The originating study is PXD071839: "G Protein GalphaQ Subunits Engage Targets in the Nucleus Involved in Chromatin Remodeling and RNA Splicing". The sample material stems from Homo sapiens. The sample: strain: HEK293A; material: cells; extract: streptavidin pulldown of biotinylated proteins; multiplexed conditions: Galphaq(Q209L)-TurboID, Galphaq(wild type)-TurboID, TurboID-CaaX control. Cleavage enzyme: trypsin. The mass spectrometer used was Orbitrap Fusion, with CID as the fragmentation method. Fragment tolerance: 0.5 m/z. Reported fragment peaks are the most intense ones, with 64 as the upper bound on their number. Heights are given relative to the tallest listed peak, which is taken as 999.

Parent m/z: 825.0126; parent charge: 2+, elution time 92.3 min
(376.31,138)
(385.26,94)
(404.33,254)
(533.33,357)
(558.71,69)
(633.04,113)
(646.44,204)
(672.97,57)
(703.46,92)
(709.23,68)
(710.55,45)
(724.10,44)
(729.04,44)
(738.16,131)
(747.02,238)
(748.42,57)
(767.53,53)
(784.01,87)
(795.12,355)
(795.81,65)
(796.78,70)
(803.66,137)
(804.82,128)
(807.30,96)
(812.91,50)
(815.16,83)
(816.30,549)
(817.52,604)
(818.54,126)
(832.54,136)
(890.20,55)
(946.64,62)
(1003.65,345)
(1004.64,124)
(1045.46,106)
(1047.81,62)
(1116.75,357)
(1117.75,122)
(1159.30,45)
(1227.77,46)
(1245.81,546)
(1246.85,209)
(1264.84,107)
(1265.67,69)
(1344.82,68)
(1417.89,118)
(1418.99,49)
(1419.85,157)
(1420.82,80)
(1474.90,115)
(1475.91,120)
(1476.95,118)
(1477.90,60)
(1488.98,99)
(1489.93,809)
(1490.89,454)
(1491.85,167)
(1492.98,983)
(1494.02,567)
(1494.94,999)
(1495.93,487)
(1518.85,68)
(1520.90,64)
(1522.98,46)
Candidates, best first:
1. (tmtpro)-VELGEK(tmtpro)PLR (confidence 99%)
Chemical formula: C62[13C]14H131N15[15N]4O20; Calculated monoisotopic mass: 1648.0169 Da; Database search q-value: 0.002; Species: Homo sapiens; Measured neutral mass: 1648.011 Da; Stretches of unproven order: P7-L8
Identified fragments: 376.31 a1, 385.26 y3, 404.33 b1, 533.33 b2, 633.04 b6(2+), 646.44 b3, 703.46 b4, 738.16 b8(2+), 816.30 precursor-18(2+), 817.52 y4, 818.54 y4 13C, 832.54 b5, 946.64 y5, 1003.65 y6, 1004.64 y6 13C, 1116.75 y7, 1117.75 y7 13C, 1227.77 y8-18, 1245.81 y8, 1246.85 y8 13C, 1264.84 b6, 1265.67 b6 13C, 1344.82 b7-17, 1474.90 b8, 1475.91 b8 13C